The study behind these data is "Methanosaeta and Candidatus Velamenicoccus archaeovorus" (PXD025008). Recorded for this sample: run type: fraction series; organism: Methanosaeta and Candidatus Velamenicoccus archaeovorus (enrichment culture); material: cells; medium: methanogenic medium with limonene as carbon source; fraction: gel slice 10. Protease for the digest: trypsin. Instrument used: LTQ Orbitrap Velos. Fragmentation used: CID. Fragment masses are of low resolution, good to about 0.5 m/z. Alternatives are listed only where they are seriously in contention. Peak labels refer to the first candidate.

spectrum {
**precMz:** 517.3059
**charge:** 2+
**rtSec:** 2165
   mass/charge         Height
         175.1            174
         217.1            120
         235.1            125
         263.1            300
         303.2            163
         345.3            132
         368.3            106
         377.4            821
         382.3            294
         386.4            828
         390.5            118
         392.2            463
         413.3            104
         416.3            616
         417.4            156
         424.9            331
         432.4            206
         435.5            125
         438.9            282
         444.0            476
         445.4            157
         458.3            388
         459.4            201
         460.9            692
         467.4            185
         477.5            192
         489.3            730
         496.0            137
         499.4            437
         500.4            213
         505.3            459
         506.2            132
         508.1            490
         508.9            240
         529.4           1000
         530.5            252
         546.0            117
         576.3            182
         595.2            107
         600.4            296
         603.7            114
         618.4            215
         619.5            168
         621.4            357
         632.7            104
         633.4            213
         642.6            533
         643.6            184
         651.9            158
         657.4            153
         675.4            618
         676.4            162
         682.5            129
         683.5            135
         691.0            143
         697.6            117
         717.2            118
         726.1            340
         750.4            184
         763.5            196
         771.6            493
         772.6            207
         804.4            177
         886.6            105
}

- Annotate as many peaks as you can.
  175.1 = y1+ +R | 303.2 = y2+ +K | 416.3 = y3+ +L | 529.4 = y4+ +I | 642.6 = y5+ +I | 771.6 = y6+ +E | 386.4 = y6++ | 886.6 = y7+ +D | 444.0 = y7++ | 263.1 = b2+ +FD | 392.2 = b3+ +E | 505.3 = b4+ +I | 618.4 = b5+ +I | 600.4 = b5-H2O+ | 235.1 = a2+ | 508.1 = parent-H2O++ | 417.4 = y3+ isotope | 506.2 = b4+ isotope | 530.5 = y4+ isotope | 643.6 = y5+ isotope | 772.6 = y6+ isotope

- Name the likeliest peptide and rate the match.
  1. FDEIILKR (0.99)

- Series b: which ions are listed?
  b2, b3, b4 and b5.

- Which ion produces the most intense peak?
  m/z: 529.4 | Ion: y4+ | Description: the last 4 residues (ILKR), charge 1+

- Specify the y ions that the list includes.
  y1, y2, y3, y4, y5, y6 and y7.

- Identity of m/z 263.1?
  Ion: b2+. m/z: 263.1. Corresponds to the first 2 residues (FD), charge 1+.